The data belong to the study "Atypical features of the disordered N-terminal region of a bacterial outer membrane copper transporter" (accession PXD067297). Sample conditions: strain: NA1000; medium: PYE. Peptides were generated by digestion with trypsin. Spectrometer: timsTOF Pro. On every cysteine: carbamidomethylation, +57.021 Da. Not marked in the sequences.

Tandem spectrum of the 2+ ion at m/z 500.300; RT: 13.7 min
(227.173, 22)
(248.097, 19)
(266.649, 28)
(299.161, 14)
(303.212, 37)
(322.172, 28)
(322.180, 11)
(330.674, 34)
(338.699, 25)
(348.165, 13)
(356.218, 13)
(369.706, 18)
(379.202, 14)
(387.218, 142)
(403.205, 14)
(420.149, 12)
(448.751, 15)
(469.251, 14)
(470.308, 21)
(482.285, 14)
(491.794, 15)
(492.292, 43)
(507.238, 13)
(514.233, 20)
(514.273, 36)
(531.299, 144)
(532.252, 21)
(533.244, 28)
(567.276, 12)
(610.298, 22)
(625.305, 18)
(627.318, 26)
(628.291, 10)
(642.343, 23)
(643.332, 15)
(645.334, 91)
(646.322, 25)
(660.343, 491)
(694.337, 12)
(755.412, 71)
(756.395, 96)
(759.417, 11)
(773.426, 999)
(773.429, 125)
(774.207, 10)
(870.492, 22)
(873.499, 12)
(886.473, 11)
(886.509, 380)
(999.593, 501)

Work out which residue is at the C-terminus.
Lysine, i.e. K.

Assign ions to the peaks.
303.212 is y2 +RK; 531.299 is y4 +NN; 660.343 is y5 +E; 330.674 is y5(2+); 773.426 is y6 +L; 387.218 is y6(2+); 886.509 is y7 +I; 227.173 is b2 +II; 514.273 is y4-17; 755.412 is y6-18; 756.395 is y6-17; 999.593 is p; 356.218 is int. ILE; 514.233 is int. ENNR

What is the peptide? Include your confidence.
#1 IILENNRK, very strong, 99%

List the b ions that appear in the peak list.
b2.